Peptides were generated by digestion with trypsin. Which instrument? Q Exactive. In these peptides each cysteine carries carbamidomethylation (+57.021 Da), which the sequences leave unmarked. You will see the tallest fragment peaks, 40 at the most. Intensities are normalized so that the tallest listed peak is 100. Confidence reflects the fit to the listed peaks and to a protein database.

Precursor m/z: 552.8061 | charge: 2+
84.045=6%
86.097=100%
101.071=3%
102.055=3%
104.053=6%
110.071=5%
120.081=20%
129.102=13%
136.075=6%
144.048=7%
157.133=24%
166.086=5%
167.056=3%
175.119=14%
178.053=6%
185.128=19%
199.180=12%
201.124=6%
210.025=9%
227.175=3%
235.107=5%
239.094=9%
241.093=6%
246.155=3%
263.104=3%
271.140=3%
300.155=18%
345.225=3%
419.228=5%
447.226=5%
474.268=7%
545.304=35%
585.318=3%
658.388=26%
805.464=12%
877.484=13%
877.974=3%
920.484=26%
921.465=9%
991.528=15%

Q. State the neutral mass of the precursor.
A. The m/z less the proton mass (1.00728), all multiplied by 2, is 1103.598 Da.

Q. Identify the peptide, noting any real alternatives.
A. LADFLAEVAR (confidence 99%)

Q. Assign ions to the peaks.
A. imm. E-H2O at 84.045 | imm. L/I at 86.097 | imm. E at 102.055 | imm. F at 120.081 | a2 at 157.133 | y1 at 175.119 | b2 at 185.128 | int(DF-CO) at 235.107 | y2 at 246.155 | int(DF) at 263.104 | b3 at 300.155 | y3 at 345.225 | a4 at 419.228 | b4 at 447.226 | y4 at 474.268 | y5 at 545.304 | y6 at 658.388 | y7 at 805.464 | y8 at 920.484 | y9 at 991.528